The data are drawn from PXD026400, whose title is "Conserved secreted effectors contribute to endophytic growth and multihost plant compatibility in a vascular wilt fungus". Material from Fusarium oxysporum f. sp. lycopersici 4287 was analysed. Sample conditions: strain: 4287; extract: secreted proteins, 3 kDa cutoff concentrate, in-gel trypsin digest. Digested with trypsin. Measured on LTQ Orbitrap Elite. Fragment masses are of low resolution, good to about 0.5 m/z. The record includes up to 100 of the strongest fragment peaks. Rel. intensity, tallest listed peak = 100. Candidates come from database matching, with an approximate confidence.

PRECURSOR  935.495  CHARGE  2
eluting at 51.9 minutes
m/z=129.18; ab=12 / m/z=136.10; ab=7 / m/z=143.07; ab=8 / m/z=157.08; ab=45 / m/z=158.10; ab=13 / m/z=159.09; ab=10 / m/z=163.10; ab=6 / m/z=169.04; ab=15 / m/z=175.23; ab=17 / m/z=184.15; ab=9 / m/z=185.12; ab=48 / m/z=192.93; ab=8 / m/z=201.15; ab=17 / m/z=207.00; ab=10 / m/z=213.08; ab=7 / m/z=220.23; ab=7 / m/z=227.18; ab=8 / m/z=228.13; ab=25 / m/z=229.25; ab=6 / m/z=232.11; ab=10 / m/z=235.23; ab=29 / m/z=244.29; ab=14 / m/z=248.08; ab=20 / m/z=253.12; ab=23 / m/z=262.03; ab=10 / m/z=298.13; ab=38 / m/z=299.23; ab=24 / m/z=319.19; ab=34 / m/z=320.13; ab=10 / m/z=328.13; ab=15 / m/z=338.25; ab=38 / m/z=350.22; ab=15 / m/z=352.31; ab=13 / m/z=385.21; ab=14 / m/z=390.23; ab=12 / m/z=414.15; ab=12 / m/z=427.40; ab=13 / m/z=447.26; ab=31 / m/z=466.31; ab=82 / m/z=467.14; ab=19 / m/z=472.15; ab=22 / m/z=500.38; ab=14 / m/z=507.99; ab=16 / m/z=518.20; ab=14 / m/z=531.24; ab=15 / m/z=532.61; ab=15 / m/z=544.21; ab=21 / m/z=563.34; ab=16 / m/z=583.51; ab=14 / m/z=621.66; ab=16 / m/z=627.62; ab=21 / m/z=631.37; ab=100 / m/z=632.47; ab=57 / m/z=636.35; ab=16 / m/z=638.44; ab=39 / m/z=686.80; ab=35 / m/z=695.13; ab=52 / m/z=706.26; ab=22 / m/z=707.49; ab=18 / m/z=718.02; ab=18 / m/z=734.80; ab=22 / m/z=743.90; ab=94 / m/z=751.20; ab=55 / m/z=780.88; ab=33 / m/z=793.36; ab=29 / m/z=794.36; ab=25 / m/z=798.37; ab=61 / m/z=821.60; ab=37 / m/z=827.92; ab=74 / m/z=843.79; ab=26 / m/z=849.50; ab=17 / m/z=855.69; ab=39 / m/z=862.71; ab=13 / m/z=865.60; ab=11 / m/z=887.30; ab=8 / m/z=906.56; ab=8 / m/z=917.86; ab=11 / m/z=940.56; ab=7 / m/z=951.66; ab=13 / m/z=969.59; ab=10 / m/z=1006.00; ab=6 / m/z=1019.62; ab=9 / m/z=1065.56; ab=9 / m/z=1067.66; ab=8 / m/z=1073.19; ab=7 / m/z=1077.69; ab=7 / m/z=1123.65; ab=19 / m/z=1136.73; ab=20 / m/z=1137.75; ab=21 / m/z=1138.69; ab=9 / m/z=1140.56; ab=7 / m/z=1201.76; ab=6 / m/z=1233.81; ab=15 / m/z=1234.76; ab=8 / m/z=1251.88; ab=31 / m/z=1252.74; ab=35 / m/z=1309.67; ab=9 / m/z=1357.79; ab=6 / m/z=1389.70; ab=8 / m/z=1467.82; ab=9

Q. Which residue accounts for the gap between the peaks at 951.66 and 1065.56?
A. The gap comes to 113.90. The residue that fits is asparagine (N), residue mass 114.04.

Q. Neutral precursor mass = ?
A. The neutral mass is 1868.975 Da, from (m/z − 1.00728) × 2.

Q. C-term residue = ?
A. K, lysine.

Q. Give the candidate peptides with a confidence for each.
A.
1) AIISPHDANSLIGDYRK (confidence 99%)

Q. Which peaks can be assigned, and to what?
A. 129.18 is y1-H2O, 136.10 is immonium Y, 157.08 is a2, 185.12 is b2, 298.13 is b3, 385.21 is b4, 466.31 is y3, 467.14 is y3 iso1, 563.34 is y4-H2O, 638.44 is y5, 695.13 is y12++, 706.26 is a7, 751.20 is y6, 843.79 is y15++, 951.66 is y8, 1065.56 is y9, 1136.73 is y10, 1251.88 is y11, 1467.82 is y13-H2O